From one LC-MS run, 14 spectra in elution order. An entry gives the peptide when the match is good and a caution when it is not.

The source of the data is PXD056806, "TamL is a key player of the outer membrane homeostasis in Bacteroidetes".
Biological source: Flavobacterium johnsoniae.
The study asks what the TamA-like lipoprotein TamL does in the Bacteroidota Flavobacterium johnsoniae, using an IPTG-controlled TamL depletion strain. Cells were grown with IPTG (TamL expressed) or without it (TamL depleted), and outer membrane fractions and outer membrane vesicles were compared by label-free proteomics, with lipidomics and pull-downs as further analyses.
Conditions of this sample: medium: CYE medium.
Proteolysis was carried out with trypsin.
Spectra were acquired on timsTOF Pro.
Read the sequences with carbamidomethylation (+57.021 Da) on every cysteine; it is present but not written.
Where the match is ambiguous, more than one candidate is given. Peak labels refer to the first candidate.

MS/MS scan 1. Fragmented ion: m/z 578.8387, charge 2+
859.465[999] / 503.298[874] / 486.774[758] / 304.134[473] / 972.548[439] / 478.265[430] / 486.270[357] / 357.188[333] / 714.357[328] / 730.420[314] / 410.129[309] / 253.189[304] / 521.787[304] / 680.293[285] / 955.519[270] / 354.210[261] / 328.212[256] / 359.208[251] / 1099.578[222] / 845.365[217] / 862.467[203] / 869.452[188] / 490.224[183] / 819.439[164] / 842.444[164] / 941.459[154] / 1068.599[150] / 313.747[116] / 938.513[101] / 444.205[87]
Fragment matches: internal NNK (357.19), y8-NH3 2+ (478.27), y4-NH3 (486.27), y8 2+ (486.77), y4 (503.30), y6 (730.42), y7-NH3 (842.44), y7 (859.47), y8-NH3 (955.52), y8 (972.55), y9-NH3 (1068.60)
Call: AIIENINNKK [90%]

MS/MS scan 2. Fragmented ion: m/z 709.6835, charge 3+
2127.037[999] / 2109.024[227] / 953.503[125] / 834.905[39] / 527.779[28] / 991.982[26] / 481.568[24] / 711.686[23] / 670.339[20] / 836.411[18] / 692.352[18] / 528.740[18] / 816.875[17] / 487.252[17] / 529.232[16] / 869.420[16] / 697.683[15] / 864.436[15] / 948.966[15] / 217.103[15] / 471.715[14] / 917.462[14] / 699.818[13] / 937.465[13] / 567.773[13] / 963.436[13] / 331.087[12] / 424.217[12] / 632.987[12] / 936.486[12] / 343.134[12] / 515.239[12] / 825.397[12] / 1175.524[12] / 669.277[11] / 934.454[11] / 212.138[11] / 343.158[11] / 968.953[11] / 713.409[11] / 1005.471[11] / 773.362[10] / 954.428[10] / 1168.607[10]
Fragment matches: b8-NH3 2+ (471.72), y4 (487.25), y10 2+ (527.78), b9-NH3 2+ (528.74), y17 3+ (632.99), b13-NH3 2+ (699.82), b7 (773.36), y15-H2O 2+ (825.40), b16 2+ (869.42), y9-NH3 (936.49), y17 2+ (948.97), y9 (953.50), y11 (1168.61), p (2127.04)
Call: ETTKPESWNTPSGPKPENK [90%]

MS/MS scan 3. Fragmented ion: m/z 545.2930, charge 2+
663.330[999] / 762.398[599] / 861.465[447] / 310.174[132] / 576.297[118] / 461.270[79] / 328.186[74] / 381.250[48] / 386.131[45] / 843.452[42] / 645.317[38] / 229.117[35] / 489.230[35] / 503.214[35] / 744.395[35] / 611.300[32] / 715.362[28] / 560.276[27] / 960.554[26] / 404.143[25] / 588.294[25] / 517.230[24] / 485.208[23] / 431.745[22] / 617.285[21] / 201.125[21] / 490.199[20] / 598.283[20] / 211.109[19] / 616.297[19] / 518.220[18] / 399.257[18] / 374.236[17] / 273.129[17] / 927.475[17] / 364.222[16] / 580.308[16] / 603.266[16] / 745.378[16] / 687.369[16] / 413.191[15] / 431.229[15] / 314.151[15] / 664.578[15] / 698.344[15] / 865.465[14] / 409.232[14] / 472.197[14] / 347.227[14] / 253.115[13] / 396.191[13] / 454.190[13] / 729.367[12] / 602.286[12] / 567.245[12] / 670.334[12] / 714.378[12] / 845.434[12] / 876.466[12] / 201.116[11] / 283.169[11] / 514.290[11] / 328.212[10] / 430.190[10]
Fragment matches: a2 (201.13), b2-H2O (211.11), b2 (229.12), b3-H2O (310.17), b3 (328.19), y3 (374.24), internal SDSN (404.14), internal DSNL (430.19), y4 (461.27), b5 (514.29), y5 (576.30), b6-H2O (611.30), y6-H2O (645.32), y6 (663.33), y7 (762.40), y8-H2O (843.45), y8 (861.47)
Call: EVVVSDSNLK [99%]

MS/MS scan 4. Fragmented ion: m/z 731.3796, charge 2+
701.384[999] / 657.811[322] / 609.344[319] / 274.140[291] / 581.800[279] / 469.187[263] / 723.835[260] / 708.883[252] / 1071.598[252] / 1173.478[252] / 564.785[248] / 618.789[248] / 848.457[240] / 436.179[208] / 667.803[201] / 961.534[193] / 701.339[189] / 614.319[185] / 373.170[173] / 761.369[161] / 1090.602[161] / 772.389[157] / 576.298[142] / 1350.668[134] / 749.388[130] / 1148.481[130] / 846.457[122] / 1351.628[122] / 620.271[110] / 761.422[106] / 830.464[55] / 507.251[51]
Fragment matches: b3 (373.17), y10 2+ (609.34), b5 (614.32), y6 (701.38), b6 (761.37), y7 (848.46), y8 (961.53), y9-H2O (1071.60)
Call: DEKQIFPTEQVK [90%]

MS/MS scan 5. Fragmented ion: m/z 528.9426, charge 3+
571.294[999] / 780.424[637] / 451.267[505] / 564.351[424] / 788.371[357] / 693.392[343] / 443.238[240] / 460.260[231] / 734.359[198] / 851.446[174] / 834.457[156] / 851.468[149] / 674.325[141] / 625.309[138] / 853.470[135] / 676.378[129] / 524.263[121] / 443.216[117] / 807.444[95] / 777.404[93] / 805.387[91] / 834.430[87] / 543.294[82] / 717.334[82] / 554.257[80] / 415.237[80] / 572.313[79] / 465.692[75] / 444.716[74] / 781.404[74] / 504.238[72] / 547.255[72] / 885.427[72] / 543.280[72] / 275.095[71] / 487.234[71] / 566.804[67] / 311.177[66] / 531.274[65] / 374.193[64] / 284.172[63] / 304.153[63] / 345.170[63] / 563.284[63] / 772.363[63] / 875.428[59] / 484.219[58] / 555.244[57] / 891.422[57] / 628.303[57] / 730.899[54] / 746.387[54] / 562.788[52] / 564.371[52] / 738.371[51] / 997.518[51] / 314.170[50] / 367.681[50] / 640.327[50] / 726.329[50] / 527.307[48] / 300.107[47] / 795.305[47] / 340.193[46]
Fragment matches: b3-H2O (311.18), b6 2+ (367.68), b4 (443.24), y3 (451.27), y9-H2O 2+ (562.79), y9-NH3 2+ (563.28), y4 (564.35), b5 (571.29), y5 (693.39), b6-NH3 (717.33), b6 (734.36), a7 (777.40), y6 (780.42), b7-NH3 (788.37), b7 (805.39), y7-NH3 (834.43), y7 (851.47)
Call: RTANQYASELIYR [99%]

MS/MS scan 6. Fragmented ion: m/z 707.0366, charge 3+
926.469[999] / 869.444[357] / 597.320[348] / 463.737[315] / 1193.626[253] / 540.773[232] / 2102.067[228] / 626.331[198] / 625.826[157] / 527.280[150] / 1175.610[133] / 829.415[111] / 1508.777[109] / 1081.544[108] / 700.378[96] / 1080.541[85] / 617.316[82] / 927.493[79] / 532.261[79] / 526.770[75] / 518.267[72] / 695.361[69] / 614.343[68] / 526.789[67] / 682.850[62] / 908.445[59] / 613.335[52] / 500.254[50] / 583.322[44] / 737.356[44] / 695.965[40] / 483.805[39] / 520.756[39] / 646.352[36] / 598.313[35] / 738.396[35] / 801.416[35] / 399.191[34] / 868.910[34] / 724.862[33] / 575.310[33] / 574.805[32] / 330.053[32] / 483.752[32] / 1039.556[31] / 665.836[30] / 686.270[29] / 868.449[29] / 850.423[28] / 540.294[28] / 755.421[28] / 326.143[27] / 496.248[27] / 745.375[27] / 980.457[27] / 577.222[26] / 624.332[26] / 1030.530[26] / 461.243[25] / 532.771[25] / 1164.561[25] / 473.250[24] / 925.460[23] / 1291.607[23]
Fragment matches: internal NPN (326.14), y8 2+ (463.74), b9 2+ (483.75), y4 (500.25), b10-NH3 2+ (532.26), b10 2+ (540.77), b11 2+ (597.32), y5 (613.34), y11-NH3 2+ (617.32), y11 2+ (625.83), y11 2+ iso1 (626.33), y12 2+ (682.85), y6 (700.38), y13-NH3 2+ (724.86), b14-NH3 2+ (745.38), b15-H2O 2+ (801.42), y7 (829.42), b8 (869.44), y8-H2O (908.45), y8 (926.47), y9 (1039.56), b10 (1080.54), b10 iso1 (1081.54), b11-H2O (1175.61), b11 (1193.63)
Call: RPTGELTNPNLPESINNPR [99%]

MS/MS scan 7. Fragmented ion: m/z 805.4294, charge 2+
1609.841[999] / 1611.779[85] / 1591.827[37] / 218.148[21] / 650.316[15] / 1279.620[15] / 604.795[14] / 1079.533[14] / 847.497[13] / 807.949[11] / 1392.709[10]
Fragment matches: y2 (218.15), b11 2+ (604.80), b6 (650.32), b10 (1079.53), b12 (1279.62), b13 (1392.71), p (1609.84)
Call: KATDAYNTTIEAIAK [90%]

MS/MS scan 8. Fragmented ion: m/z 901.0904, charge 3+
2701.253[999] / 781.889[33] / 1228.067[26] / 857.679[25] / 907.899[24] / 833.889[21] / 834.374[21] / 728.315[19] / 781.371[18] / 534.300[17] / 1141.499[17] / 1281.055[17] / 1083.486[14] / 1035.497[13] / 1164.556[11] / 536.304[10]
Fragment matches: y4 (536.30), b15 2+ (833.89), y7-NH3 (834.37), y9 (1035.50), b20 2+ (1083.49), b11 (1141.50), p (2701.25)
Call: AHRPAYGTDGDYFSKPSAEDIFEK [60%]

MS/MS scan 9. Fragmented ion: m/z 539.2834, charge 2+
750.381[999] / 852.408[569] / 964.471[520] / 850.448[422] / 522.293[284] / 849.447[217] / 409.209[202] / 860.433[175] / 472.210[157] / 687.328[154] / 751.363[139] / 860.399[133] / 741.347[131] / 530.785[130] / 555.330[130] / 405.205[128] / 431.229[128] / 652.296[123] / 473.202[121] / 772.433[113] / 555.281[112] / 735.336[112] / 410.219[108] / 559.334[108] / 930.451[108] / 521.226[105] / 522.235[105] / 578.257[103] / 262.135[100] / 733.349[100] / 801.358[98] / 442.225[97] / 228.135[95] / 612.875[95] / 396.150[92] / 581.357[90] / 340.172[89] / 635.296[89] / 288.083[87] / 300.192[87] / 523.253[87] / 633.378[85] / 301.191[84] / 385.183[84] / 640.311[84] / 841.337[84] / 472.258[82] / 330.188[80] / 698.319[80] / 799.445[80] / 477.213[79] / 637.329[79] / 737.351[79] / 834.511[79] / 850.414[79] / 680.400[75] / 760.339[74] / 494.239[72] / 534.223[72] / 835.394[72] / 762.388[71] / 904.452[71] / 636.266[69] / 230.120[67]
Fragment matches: b2 (228.14), y6 (737.35), y7 (850.45), y8 (964.47)
Call: INLM(ox)NELSK [90%]
Probably co-isolated: LNVNNLFDK (2+, m/z 538.79): y3 (409.21), y4 (522.29), y6 (750.38), y7 (849.45)

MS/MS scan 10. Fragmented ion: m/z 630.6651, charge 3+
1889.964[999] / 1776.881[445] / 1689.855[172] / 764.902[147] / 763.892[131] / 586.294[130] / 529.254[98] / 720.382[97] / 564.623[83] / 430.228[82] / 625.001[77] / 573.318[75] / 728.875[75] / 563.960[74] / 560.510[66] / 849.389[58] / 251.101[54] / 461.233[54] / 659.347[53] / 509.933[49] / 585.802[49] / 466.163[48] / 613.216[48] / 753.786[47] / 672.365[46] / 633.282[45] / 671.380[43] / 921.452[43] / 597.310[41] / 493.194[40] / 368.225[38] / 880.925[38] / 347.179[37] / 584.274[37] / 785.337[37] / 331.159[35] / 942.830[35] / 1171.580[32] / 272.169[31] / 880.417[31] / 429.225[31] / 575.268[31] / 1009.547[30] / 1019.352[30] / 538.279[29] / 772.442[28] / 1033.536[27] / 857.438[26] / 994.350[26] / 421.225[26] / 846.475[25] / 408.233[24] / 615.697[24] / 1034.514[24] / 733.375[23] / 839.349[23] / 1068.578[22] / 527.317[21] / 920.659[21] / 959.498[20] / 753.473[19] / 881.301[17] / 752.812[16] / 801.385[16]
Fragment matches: y2 (272.17), y3-NH3 (368.23), y7 2+ (429.23), y5 (573.32), b10 2+ (585.80), y6 (720.38), y13 2+ (763.89), b14-NH3 2+ (801.39), y7 (857.44), y15-NH3 2+ (880.42), y15-NH3 2+ iso1 (880.93), b9 (1033.54), y14 (1689.86), y15 (1776.88), p (1889.96)
Call: LSYADDRVIHFGMIPR [90%]

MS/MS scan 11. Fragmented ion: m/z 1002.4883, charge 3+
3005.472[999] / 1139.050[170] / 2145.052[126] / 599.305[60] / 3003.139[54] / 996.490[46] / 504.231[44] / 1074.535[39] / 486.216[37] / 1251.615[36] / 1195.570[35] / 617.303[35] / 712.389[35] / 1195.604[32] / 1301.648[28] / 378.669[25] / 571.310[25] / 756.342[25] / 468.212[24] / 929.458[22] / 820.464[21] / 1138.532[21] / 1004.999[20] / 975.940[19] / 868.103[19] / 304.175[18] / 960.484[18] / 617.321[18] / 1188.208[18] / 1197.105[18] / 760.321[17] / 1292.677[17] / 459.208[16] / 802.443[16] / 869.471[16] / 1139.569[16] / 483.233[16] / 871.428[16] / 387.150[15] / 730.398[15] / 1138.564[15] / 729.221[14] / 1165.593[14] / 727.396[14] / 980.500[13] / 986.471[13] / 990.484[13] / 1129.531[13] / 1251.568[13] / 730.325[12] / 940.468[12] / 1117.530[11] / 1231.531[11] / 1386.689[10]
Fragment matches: y6 2+ (378.67), b4-H2O (387.15), b5-H2O (486.22), b5 (504.23), b6-H2O (599.31), b6 (617.32), b7-H2O (712.39), b7 (730.40), y6 (756.34), y17 2+ (929.46), y8 (940.47), b19-H2O 2+ (960.48), p-H2O 3+ (996.49), y21-H2O 2+ (1129.53), y21 2+ (1138.53), y10 (1139.57), y23 2+ (1251.62), y26-NH3 2+ (1386.69), y20 (2145.05), p (3005.47)
Call: TDSTVLLMGETGTGKEVFAQAIHENSNR [90%]

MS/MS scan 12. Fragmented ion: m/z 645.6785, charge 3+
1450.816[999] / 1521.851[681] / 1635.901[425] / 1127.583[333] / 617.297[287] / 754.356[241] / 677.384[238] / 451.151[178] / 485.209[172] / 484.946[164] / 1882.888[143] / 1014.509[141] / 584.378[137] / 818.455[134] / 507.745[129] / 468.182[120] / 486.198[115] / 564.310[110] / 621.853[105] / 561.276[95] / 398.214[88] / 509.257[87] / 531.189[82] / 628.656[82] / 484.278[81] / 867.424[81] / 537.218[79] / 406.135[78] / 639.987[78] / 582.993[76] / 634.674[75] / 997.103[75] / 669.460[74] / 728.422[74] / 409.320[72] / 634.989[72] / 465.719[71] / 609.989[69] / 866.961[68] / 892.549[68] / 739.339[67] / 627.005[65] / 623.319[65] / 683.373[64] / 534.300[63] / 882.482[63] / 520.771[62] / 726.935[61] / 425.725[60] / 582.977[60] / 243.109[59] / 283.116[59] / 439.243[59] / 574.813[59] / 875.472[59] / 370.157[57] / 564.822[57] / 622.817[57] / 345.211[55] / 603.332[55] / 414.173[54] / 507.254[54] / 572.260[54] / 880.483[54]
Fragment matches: internal NQ (243.11), b4 (414.17), b5-NH3 (468.18), b5 (485.21), internal PLILF (584.38), y7 (617.30), y13 2+ (677.38), y8 (754.36), y16 2+ (818.46), y17 2+ (882.48), y10 (1014.51), y11 (1127.58), y14 (1450.82), y15 (1521.85), y16 (1635.90)
Call: GNQNAPLILFLHGGPGSSR [99%]

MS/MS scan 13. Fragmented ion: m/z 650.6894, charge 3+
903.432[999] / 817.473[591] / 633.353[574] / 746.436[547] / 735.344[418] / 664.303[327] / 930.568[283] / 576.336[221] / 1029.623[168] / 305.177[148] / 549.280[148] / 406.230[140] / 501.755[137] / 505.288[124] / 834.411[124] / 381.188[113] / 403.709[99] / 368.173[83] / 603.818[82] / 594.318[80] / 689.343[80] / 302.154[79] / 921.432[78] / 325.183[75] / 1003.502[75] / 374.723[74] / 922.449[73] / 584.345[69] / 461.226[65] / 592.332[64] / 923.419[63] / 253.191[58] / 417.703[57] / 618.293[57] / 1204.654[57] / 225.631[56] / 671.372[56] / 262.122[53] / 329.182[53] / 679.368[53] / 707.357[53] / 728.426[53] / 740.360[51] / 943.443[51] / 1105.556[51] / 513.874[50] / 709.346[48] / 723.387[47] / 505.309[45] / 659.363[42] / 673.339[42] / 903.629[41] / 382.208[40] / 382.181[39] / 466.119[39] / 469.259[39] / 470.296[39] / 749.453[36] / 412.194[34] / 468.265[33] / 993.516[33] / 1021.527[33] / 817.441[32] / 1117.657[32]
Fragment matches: y3 (305.18), internal GAVT (329.18), b8 2+ (368.17), b4 (381.19), y4 (406.23), b9 2+ (417.70), b10 2+ (461.23), b11-H2O 2+ (501.76), y5 (505.29), b6 (549.28), y6 (576.34), y7 (633.35), b14 2+ (659.36), b7 (664.30), b16 2+ (723.39), y8-H2O (728.43), b8 (735.34), y8 (746.44), y9 (817.47), b9 (834.41), b10-H2O (903.43), b10 (921.43), y10 (930.57), y11 (1029.62), b13 (1204.65)
Call: HVGSPADAVSVLAIGAVTASK [99%]

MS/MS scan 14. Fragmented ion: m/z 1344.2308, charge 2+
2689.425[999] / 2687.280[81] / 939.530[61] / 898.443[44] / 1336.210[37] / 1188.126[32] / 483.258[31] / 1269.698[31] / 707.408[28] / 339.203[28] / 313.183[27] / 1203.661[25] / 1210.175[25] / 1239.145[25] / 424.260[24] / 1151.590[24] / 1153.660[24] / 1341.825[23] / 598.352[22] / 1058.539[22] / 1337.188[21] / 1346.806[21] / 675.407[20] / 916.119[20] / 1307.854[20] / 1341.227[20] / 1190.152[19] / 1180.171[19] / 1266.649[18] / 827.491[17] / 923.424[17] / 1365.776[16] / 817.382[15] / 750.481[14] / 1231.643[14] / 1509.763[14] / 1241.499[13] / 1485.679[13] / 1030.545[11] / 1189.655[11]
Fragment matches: b4-H2O (339.20), b6 (598.35), y6 (750.48), b9 (939.53), b15 (1509.76)
Call: VLGSIQVQNPETGGEEISVLTLIYK [60%]